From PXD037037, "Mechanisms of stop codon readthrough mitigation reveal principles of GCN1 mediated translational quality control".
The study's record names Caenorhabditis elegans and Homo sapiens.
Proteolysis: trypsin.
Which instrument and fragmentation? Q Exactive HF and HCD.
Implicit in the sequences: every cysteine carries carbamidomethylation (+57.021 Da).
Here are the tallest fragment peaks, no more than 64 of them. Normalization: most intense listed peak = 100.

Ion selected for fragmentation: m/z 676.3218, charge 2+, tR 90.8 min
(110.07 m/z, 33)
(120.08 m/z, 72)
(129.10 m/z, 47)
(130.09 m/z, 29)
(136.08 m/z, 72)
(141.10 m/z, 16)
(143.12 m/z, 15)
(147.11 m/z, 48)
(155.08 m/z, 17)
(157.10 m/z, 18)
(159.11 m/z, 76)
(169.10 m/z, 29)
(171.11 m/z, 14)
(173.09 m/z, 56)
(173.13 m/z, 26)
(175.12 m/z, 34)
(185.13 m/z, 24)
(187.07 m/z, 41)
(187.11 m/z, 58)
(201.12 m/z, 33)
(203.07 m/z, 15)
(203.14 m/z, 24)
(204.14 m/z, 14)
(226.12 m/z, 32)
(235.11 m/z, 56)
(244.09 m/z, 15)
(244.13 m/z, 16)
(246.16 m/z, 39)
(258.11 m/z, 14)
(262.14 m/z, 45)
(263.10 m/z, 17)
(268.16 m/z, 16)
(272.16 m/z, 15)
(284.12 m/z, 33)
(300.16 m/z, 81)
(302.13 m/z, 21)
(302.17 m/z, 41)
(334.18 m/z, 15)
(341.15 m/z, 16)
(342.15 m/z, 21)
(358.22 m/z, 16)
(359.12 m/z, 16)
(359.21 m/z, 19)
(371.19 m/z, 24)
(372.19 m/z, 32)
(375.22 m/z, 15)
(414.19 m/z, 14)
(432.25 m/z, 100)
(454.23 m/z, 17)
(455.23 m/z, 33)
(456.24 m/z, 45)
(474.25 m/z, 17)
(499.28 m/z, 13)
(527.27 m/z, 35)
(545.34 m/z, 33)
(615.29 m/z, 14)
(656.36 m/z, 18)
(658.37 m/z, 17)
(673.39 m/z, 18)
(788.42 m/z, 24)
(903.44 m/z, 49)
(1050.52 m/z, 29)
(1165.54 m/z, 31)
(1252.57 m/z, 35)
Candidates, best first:
1. VSDFDDQIGLDK, 99%
Formula: C58H90N14O23; Calculated monoisotopic mass: 1350.6303 Da; Matched intensity: 40%; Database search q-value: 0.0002
Fragment assignments: 147.11 = y1 +K, 262.14 = y2 +D, 375.22 = y3 +L, 432.25 = y4 +G, 673.39 = y6 +QI, 788.42 = y7 +D, 903.44 = y8 +D, 1050.52 = y9 +F, 1165.54 = y10 +D, 1252.57 = y11 +S, 187.11 = b2 +VS, 302.13 = b3 +D, 129.10 = y1-18, 130.09 = y1-17, 244.13 = y2-18, 656.36 = y6-17, 169.10 = b2-18, 284.12 = b3-18, 159.11 = a2, 120.08 = imm F